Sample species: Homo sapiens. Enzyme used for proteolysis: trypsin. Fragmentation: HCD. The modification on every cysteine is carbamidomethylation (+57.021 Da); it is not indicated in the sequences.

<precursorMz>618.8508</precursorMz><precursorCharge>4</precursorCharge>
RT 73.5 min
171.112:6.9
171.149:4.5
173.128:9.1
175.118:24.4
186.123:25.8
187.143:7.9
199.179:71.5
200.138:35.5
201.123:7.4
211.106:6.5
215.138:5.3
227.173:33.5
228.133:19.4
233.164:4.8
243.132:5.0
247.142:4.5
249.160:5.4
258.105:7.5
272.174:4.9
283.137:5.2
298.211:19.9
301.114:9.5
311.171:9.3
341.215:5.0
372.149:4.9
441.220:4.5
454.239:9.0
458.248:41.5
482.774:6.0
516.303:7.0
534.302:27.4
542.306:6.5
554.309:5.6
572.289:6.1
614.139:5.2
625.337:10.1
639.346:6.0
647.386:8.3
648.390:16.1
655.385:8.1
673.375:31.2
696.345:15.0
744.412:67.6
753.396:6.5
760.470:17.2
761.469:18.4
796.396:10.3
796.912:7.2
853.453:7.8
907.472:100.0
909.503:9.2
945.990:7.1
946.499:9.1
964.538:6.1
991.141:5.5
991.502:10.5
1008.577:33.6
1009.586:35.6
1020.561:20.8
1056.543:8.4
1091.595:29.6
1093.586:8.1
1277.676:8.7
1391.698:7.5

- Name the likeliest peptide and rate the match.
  {"LLAVGKWLSINGEAIYASKPWR": 0.99}

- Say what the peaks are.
  - y7, 907.472
- a2, 199.179
- y6, 744.412
- y3, 458.248
- internal IN-CO, 200.138
- b2, 227.173
- y5, 673.375
- y9, 1091.595
- internal GK, 186.123
- y1, 175.118
- y8, 1020.561
- b3, 298.211
- internal IN, 228.133
- y12++, 696.345
- internal NGE, 301.114
- internal LS-CO, 173.128
- y16++ M+1, 946.499
- y7++, 454.239
- internal GEA, 258.105
- y12, 1391.698
- internal LS, 201.123
- y16++, 945.990
- internal AV, 171.112
- internal LAVG, 341.215
- internal NGEA, 372.149
- y3-NH3, 441.220

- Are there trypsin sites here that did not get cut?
  It contains 1, located after K6.

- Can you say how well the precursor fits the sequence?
  The calculated m/z is 618.8495, so the error is +2.1 ppm.

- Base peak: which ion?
  The peak at m/z 907.472 belongs to y7, i.e. the last 7 residues (YASKPWR), charge 1+.

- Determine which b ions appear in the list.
  b2 and b3.